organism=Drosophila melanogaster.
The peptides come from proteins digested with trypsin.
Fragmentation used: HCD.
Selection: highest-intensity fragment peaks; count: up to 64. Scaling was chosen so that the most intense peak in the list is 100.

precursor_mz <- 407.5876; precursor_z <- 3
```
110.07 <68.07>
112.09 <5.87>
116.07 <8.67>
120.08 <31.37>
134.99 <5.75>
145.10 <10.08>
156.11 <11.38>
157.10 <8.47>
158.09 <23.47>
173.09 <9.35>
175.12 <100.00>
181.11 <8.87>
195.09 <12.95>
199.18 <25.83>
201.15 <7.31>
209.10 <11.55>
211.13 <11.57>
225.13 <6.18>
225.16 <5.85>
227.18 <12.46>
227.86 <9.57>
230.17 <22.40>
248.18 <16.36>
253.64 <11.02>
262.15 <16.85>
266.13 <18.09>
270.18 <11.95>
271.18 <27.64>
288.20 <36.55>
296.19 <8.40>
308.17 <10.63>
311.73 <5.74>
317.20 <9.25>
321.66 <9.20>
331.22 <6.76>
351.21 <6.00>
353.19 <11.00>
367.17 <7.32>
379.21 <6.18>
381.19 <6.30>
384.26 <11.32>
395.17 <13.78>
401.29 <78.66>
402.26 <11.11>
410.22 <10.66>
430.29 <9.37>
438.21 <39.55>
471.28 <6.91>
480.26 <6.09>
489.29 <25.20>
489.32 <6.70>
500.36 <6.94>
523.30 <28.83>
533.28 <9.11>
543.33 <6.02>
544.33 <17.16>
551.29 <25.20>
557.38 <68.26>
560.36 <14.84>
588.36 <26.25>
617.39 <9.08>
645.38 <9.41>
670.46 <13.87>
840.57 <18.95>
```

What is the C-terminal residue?
R (arginine).

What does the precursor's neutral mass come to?
Mass (neutral) 1219.741 Da, computed as (m/z − 1.00728) × 3.

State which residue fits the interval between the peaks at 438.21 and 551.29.
They sit 113.08 apart, and that matches leucine or isoleucine (L/I) (residue mass 113.08).

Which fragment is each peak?
110.07 is imm. H; 112.09 is imm. R-NH3; 145.10 is a2; 157.10 is int GV; 158.09 is y1-NH3; 173.09 is b2; 175.12 is y1; 181.11 is int AH-CO; 195.09 is int HG; 199.18 is int LI-CO; 201.15 is y3 2+; 209.10 is int AH; 227.18 is int LI; 266.13 is int AHG; 270.18 is int IGV; 271.18 is y2-NH3; 288.20 is y2; 308.17 is int HGL; 353.19 is a4; 367.17 is int TAHG; 379.21 is int AHGL; 381.19 is b4; 384.26 is y3-NH3; 401.29 is y3; 410.22 is a5; 438.21 is b5; 489.32 is y9 2+; 500.36 is y4; 523.30 is a6; 533.28 is b6-H2O; 551.29 is b6; 557.38 is y5; 670.46 is y6; 840.57 is y8

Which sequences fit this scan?
ATAHGLIGVLIR, 0.99

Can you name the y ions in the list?
y1, y2, y3, y4, y5, y6, y8 and y9.

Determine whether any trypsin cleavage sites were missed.
The peptide contains none.

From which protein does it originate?
Elongation factor Ts, mitochondrial (mEFTs, Q9VJC7), residues 83 to 94.